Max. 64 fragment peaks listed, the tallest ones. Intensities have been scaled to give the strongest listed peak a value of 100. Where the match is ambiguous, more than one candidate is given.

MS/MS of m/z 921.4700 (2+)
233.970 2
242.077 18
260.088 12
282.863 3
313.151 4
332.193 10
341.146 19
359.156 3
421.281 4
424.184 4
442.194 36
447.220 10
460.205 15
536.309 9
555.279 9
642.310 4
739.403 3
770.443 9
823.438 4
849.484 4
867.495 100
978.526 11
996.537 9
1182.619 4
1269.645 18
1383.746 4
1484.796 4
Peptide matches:
* [+57.0215]-DSVTLSWEPPLIDGGAK [0.75]
* other [0.25]
Observed mass: 1840.925 Da
Interpreted peaks:
233.970 2 none
242.077 18 b2-H2O
260.088 12 b2
282.863 3 none
313.151 4 none
332.193 10 y4
341.146 19 b3-H2O
359.156 3 b3
421.281 4 internal PPLI
424.184 4 none
442.194 36 b4-H2O
447.220 10 y5
460.205 15 b4
536.309 9 internal PPLID
555.279 9 b5-H2O
642.310 4 b6-H2O
739.403 3 none
770.443 9 y8
823.438 4 none
849.484 4 y9-H2O
867.495 100 y9
978.526 11 y10-H2O
996.537 9 y10
1182.619 4 y11
1269.645 18 y12
1383.746 4 none
1484.796 4 none

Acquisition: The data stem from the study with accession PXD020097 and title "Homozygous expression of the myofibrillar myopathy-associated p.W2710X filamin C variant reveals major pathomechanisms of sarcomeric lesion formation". The sample material stems from Mus musculus. Experimental condition: material: soleus muscle fiber sarcoplasm, laser-microdissected; extract: tryptic digest. The sample was digested using trypsin. Tandem mass spectra were obtained on Q Exactive.